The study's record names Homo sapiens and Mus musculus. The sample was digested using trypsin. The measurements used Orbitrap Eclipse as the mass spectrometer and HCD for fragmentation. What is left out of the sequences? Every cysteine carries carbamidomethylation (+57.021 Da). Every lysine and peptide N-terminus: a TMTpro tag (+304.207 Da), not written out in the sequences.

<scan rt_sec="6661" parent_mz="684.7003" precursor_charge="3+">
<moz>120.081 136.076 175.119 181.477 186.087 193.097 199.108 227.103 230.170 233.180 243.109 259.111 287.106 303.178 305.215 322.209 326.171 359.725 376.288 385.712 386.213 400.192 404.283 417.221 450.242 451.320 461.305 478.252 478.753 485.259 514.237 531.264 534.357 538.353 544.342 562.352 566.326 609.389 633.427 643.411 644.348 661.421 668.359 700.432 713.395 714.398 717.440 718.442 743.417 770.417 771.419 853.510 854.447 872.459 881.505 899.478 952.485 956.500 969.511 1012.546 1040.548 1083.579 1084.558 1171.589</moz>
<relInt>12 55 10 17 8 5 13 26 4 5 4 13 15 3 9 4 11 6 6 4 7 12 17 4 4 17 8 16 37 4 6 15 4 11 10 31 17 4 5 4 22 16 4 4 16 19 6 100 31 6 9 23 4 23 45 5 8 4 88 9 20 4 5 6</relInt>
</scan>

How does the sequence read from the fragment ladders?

The neutral mass calculated from the precursor m/z 684.7003 and charge 3+ is 2051.079 Da.

In the y series, reading runs from the C-terminus and begins at water plus a proton (19.018):
y1 175.119: +156.101 = R
y2 303.178: +128.059 = Q
y3 417.221: +114.043 = N
y4 531.264: +114.043 = N
y5 644.348: +113.084 = L/I
y6 743.417: +99.069 = V
y7 872.459: +129.042 = E
y8 969.511: +97.052 = P
y9 1040.548: +71.037 = A
y10 1171.589: +131.041 = M
Last y ion to MH+: 880.50 = a gap of unknown composition

b ladder (N-terminus first), start = proton (1.007):
b1 404.283: +403.276 = V with the terminal +304.21
b2 461.305: +57.022 = G
b3 562.352: +101.047 = T
b4 661.421: +99.069 = V
b5 718.442: +57.021 = G
b6 881.505: +163.063 = Y
b7 1012.546: +131.041 = M
b8 1083.579: +71.033 = A

Peptide match VGTVGYMAPEVLNNQR; calc. mass 2051.079 Da. Note that the steps do not separate L from I.

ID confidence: 0.99
Ion assignments: 175.119 y1, 303.178 y2, 417.221 y3, 531.264 y4, 644.348 y5, 743.417 y6, 872.459 y7, 969.511 y8, 485.259 y8^2, 1040.548 y9, 1171.589 y10, 404.283 b1, 461.305 b2, 562.352 b3, 661.421 b4, 718.442 b5, 881.505 b6, 1012.546 b7, 1083.579 b8, 400.192 y3-NH3, 514.237 y4-NH3, 854.447 y7-H2O, 952.485 y8-NH3, 544.342 b3-H2O, 643.411 b4-H2O, 700.432 b5-H2O, 376.288 a1, 534.357 a3, 633.427 a4, 853.510 a6, 199.108 int PE-CO, 227.103 int PE, 243.109 int NQ, 326.171 int PEV, 136.076 imm. Y, 305.215 intact tag